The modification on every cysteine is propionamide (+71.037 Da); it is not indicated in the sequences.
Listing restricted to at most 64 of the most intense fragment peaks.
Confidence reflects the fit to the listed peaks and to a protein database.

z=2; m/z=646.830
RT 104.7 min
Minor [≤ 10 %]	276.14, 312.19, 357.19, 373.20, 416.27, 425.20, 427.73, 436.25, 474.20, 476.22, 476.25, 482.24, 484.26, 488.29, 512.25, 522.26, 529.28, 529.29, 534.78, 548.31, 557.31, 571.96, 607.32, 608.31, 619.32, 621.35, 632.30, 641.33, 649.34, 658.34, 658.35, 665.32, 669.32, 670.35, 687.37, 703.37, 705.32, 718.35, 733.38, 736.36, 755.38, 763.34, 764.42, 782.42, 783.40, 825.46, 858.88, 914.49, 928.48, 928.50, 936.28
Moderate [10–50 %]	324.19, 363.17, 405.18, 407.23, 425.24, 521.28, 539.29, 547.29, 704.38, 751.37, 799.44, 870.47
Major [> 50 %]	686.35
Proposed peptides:
1. (-18.01)-EIVTNFLAGFEA (prob. 75%)
Precursor neutral mass: 1291.645 Da
Assignments: b6 at 686.35; b4-H2O at 407.23; b7 at 799.44; b8 at 870.47; b4 at 425.24; b5 at 539.29; int. TNF at 363.17; b3 at 324.19; b5-H2O at 521.28; y4-H2O at 405.18; b5-NH3 at 522.26; a6 at 658.35; b7-NH3 at 782.42; b6-NH3 at 669.32; int. AGF at 276.14; y5-H2O at 476.22; int. TNFL at 476.25

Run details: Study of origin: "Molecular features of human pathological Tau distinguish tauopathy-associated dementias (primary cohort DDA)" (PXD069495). The sample was prepared from Homo sapiens. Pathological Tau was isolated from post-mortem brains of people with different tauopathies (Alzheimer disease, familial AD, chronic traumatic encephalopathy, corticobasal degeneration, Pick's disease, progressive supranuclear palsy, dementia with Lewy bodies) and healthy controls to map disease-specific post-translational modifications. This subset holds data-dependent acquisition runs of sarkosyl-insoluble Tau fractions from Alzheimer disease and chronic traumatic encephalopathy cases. Conditions of this sample: material: cerebral cortex; clinical group: chronic traumatic encephalopathy; extract: sarkosyl-insoluble fraction. Digest: trypsin. Instrument = timsTOF Pro.